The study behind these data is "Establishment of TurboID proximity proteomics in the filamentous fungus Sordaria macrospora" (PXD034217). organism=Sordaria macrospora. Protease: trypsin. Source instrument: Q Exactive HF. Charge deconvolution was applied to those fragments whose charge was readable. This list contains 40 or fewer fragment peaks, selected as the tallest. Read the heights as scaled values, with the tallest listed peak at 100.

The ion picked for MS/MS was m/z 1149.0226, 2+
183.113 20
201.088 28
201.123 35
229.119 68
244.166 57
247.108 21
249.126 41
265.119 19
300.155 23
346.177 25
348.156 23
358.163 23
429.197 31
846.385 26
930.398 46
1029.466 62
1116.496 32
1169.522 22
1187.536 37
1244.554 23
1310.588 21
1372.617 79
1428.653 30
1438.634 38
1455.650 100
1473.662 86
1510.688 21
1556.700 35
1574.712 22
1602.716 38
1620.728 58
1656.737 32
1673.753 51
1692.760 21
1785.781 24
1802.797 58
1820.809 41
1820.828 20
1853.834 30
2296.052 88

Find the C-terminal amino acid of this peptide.
The residue is methionine (M).

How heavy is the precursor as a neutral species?
A neutral mass of 2296.031 Da follows from (m/z − 1.00728) × 2.

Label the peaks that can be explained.
249.126 -> y2+, 265.119 -> b2+, 930.398 -> b8+, 1029.466 -> b9+, 1116.496 -> b10+, 1187.536 -> b11+, 1244.554 -> b12+, 1372.617 -> b13+, 1473.662 -> b14+, 1620.728 -> b15+, 846.385 -> b16++, 1820.809 -> b17+, 247.108 -> b2-H2O+, 346.177 -> b3-H2O+, 1169.522 -> b11-H2O+, 1455.650 -> b14-H2O+, 1602.716 -> b15-H2O+, 1673.753 -> b16-H2O+, 1802.797 -> b17-H2O+, 183.113 -> int. TV-H2O, 201.088 -> int. AE, 201.123 -> int. TV, 229.119 -> int. VE, 300.155 -> int. AEV, 348.156 -> int. FAE, 358.163 -> int. EVE, 429.197 -> int. AEVE

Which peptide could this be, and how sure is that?
YTVENGEHVSAGQTFAEVEVM - 0.99

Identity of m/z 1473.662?
m/z 1473.662, ion b14+, the first 14 residues (YTVENGEHVSAGQT), charge 1+.

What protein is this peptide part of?
Biotin carboxylase (SMACR_09567, A0A8S8ZG96), residues 706 to 726.

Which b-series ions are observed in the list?
b2, b8, b9, b10, b11, b12, b13, b14, b15, b16 and b17.

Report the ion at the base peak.
That peak, m/z 1455.650, is b14-H2O+: the first 14 residues (YTVENGEHVSAGQT), charge 1+ after loss of water.